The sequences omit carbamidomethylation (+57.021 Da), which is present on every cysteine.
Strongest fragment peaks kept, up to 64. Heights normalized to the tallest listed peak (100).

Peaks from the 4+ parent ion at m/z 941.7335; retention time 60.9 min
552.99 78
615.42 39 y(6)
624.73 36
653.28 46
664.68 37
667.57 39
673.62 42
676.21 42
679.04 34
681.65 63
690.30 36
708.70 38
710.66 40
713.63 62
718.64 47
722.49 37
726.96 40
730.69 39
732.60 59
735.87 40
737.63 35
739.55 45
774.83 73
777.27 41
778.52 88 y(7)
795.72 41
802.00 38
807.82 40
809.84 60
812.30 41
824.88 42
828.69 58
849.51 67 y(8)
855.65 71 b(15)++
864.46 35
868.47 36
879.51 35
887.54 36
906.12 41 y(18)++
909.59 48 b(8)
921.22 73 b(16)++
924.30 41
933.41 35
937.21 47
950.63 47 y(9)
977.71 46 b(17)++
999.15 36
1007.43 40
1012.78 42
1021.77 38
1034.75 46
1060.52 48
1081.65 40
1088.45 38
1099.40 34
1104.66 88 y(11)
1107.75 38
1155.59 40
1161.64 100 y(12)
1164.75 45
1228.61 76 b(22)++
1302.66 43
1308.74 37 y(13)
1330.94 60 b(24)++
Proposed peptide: KVPTRVNNPELLGQYMIDSGNEFGPGTAYGNALIK
Estimated confidence: confident, 99%
Mods: none
Molecular formula: C167H263N45O52S
Error: +0.3 ppm
Bond coverage: 11 of 34
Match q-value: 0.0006
Protein: Endophilin-B1 (SH3GLB1, A0ABM5G8M7)
Location: 86-120
Protein's organism: Pogona vitticeps
Precursor neutral mass: 3762.905 Da

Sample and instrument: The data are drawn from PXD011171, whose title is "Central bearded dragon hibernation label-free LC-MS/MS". Origin (species): Pogona vitticeps. The proteins had been digested by trypsin. Data acquired on Orbitrap Fusion Lumos. MS2 resolution: low (0.5 m/z tolerance).